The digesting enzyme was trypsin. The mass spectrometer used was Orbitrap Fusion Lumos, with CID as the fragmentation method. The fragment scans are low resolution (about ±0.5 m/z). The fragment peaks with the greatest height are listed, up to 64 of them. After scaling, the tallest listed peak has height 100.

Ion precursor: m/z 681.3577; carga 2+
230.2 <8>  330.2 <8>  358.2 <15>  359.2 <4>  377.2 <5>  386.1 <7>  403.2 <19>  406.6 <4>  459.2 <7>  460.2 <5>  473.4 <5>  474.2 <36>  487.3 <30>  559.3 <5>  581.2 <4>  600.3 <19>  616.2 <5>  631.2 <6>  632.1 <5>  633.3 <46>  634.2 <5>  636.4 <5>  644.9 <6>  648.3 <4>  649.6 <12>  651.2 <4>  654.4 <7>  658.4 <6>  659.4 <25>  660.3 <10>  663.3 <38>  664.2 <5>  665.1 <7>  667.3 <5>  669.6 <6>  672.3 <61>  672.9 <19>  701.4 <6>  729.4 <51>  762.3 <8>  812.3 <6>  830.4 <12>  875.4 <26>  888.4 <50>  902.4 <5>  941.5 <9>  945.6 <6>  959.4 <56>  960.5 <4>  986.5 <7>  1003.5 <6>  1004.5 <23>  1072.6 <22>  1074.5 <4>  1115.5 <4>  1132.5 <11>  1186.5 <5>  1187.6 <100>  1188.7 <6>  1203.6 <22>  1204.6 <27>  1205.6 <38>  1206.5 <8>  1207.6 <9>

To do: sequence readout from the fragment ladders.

The precursor m/z of 681.3577 at charge 2+ translates to a neutral mass of 1360.701 Da.

y ladder as read from the C-terminus, with water plus a proton (19.018) as the base:
y 403.2: +384.2 = a stretch that the mass alone does not identify
y 633.3: +230.1 = a mass that would fit D + D, or E + T, or M + V
y 762.3: +129.0 = E
y 875.4: +113.1 = L/I
y 1004.5: +129.1 = E
Intact peptide (MH+) less the final y ion: 357.2 = Q with the terminal +229.16

b series (read from the N-terminus; start 1.007, a proton):
b1 358.2: +357.2 = Q with the terminal +229.16
b2 487.3: +129.1 = E
b3 600.3: +113.0 = L/I
b4 729.4: +129.1 = E
b5 830.4: +101.0 = T
b6 959.4: +129.0 = E
b7 1072.6: +113.2 = L/I
b8 1187.6: +115.0 = D
Difference between MH+ less water and the last b ion: 156.1 = R

Spectrum assigned to (+229.16)-QELETELDR (calc. 1360.704 Da). The steps do not tell L from I, so the letters chosen there are not shown by the ladders.

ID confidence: 99%
Annotation: 330.2 a1, 358.2 b1, 359.2 b1 isotope, 386.1 y3-NH3, 403.2 y3, 459.2 a2, 487.3 b2, 600.3 b3, 633.3 y5, 634.2 y5 isotope, 672.3 precursor-H2O++, 701.4 a4, 729.4 b4, 762.3 y6, 812.3 b5-H2O, 830.4 b5, 875.4 y7, 941.5 b6-H2O, 959.4 b6, 960.5 b6 isotope, 986.5 y8-H2O, 1004.5 y8, 1072.6 b7, 1187.6 b8, 1188.7 b8 isotope